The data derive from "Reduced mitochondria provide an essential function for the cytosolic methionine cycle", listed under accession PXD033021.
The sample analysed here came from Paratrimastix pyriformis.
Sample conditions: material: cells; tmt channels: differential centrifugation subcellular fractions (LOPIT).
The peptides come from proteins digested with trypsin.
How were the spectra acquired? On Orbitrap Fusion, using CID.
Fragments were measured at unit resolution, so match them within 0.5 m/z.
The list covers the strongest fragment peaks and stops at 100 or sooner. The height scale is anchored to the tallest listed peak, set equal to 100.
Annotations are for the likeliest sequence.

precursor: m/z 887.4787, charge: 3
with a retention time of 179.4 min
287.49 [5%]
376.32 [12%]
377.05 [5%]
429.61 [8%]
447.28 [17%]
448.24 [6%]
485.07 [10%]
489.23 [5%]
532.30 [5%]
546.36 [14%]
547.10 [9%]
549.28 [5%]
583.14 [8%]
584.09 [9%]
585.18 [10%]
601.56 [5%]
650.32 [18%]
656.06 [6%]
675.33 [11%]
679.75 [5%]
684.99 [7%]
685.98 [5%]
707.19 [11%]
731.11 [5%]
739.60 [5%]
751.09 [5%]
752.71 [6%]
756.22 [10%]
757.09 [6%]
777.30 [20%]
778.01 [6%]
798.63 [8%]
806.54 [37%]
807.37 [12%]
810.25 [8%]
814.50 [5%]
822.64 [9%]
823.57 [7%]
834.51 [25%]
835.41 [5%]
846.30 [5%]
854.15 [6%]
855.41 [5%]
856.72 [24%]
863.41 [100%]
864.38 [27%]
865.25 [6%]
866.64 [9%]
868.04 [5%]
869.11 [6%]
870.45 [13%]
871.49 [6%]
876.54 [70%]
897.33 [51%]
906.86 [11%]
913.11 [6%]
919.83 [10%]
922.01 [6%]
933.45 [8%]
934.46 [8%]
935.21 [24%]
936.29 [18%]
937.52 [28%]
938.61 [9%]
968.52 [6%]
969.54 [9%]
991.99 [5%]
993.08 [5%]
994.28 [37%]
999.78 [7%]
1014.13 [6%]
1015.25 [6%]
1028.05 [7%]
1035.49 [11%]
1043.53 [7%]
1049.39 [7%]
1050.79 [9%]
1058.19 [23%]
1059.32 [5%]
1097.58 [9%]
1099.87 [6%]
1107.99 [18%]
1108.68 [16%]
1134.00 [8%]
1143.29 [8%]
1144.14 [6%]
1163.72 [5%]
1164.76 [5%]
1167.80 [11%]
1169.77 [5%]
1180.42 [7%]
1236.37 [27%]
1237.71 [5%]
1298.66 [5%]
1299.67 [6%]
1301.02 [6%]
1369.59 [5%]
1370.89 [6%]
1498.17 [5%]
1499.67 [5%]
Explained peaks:
y1	376.32
y2	447.28
y3	546.36
y4	675.33
y5	822.64
y8	1163.72
b5	855.41
b6	968.52
b8	1167.80
b9	1298.66
b9^2+	650.32
b10	1369.59
b12^2+	806.54
b13^2+	863.41
b14^2+	919.83
b16^2+	1058.19
b17^2+	1107.99
b18^2+	1143.29
y2 M+1	448.24
b9 M+1	1299.67
First choice: (tmt)-FYDSLLQAMAQNINFEVAK(tmt) (fairly high)
Molecular formula: C116[13C]8H192N26[15N]2O34S
Mass error: +2.1 ppm
Explained intensity: 28%
Backbone bonds with an ion: 13 of 18
From protein: peptidylprolyl isomerase (PAPYR_5019, A0ABQ8UNS6)
Species: Paratrimastix pyriformis
Residues whose order the peaks leave open: F1-L5, Q7-A8